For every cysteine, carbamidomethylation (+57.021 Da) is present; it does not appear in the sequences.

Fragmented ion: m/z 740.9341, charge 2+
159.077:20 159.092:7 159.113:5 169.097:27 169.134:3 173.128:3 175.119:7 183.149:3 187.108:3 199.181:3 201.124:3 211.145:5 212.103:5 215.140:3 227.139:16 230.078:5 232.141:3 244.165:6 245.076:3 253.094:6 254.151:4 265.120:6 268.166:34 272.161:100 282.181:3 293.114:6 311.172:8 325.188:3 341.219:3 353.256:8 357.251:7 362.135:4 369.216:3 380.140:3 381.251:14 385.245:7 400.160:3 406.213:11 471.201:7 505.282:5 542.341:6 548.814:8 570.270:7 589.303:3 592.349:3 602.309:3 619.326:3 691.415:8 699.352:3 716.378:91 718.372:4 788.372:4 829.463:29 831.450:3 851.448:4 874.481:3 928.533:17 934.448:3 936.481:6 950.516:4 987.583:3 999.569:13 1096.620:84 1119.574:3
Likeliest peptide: TGLLPAVLPNVCVK (0.99)
Share of listed intensity explained: 76%; Backbone bonds with an ion: 10 of 13; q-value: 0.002; Measured neutral mass: 1479.854 Da; Termini: one end was not made by the enzyme; Residues whose order the peaks leave open: T1-G2, C12-K14
Interpreted peaks: b3 (272.161), y6 (716.378), y10 (1096.620), int PAV (268.166), y7 (829.463), int PA (169.097), b2 (159.077), y8 (928.533), int GLLP (381.251), y9 (999.569), y3 (406.213), int PNV (311.172), y10++ (548.814), int PNVC (471.201), a4 (357.251), int PNVCV (570.270), b4 (385.245), a3 (244.165), int LP (211.145), y4 (505.282), int PN (212.103), b3-H2O (254.151), int LPN (325.188), int LPA (282.181), int LP-CO (183.149), y6-NH3 (699.352), int PAVLPN (592.349), y5 (619.326)

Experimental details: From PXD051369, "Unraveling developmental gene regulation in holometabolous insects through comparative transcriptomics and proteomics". Sample organism: Bombyx mori. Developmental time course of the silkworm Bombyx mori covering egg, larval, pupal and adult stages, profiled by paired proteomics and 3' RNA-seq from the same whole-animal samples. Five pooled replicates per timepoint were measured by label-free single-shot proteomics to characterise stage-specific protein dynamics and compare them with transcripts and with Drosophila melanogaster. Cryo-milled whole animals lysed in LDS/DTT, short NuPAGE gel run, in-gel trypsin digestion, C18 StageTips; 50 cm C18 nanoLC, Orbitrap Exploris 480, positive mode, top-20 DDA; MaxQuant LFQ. The sample: material: whole animal; time: egg, freshly laid (white); stage: egg. Digestion was done with trypsin. Fragmentation: HCD; instrument: Orbitrap Exploris 480.